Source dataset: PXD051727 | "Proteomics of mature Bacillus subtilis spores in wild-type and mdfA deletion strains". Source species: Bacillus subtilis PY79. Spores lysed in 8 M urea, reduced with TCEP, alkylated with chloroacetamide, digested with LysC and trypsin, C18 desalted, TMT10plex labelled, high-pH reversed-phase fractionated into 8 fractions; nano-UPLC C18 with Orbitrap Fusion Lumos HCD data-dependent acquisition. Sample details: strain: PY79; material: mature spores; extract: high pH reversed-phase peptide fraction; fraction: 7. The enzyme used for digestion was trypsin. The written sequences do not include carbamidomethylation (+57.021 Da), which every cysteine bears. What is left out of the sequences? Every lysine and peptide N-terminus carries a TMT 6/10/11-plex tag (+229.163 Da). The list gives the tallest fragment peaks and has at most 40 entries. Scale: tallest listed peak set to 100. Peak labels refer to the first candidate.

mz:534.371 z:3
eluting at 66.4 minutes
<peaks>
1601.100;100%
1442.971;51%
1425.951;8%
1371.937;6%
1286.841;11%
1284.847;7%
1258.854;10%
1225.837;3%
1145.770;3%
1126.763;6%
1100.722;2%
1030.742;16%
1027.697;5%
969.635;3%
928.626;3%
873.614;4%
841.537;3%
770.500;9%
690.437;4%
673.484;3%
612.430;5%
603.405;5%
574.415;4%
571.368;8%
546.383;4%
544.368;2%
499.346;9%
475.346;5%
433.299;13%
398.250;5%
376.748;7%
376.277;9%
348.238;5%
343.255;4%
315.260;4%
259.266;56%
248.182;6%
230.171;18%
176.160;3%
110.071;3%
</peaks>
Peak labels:
m/z 376.277: y1 +K
m/z 475.346: y2 +V
m/z 574.415: y3 +V
m/z 673.484: y4 +V
m/z 1030.742: y5 +K
m/z 1145.770: y6 +D
m/z 1258.854: y7 +L
m/z 343.255: b1 +I
m/z 571.368: b3 +LD
m/z 928.626: b4 +K
m/z 1027.697: b5 +V
m/z 1126.763: b6 +V
m/z 1225.837: b7 +V
m/z 315.260: a1
m/z 1601.100: p
m/z 230.171: cleaved tag
Proposed sequence: ILDKVVVK
ID confidence: 99%
Modifications: only the fixed ones | Molecular formula: C67[13C]12H140N13[15N]3O17 | Explained intensity: 47% | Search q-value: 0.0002 | Protein's organism: Bacillus subtilis | Residues the ladder does not order: none
Probable co-eluting peptide: VVAITGAASGLGK (3+), giving y2 433.299, b3 499.346, y3 546.383, y4 603.405, b4 612.430, y5 690.437, b6 770.500, b7 841.537